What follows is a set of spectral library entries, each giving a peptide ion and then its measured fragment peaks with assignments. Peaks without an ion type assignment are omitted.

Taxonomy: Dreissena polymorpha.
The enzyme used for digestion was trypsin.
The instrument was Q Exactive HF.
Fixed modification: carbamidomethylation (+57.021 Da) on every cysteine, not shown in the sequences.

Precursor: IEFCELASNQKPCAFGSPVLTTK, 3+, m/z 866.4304
185.09	16	int. SP
185.13	5	int. LA
197.13	18	int. PV
202.08	6	int. SN
215.14	54	a2
243.11	11	int. NQ
243.13	81	b2
248.16	9	y2
258.09	7	int. PC
290.08	18	int. CE
308.11	20	int. FC
329.13	6	int. PCA
330.14	9	int. SNQ
349.21	26	y3
390.20	7	b3
403.16	15	int. CEL
419.14	7	int. EFC-18
437.15	18	int. EFC
462.29	7	y4
550.24	5	b4
658.41	21	y6
679.27	7	b5
703.38	19	y13^2+
802.46	21	y8
816.37	6	b14-17^2+
903.46	24	y17^2+
949.53	8	y9
1020.56	7	y10
1024.52	6	y19^2+
1277.66	100	y12
Confidence in the match: very high, 99%

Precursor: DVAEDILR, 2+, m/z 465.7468
72.08	29	immonium V
86.10	67	immonium L/I
88.04	4	a1
102.06	2	immonium E
143.12	30	int. VA-28
158.09	2	y1-17
171.11	6	int. VA
173.09	3	int. AE-28
175.12	18	y1
187.11	100	a2
201.09	5	int. AE
201.12	7	int. DI-28
215.10	17	b2
229.12	2	int. DI
271.18	2	y2-17
286.14	4	b3
288.20	7	y2
316.11	7	int. AED
401.29	15	y3
429.20	2	int. AEDI
516.32	16	y4
645.36	14	y5
716.39	47	y6
Confidence in the match: very high, 99%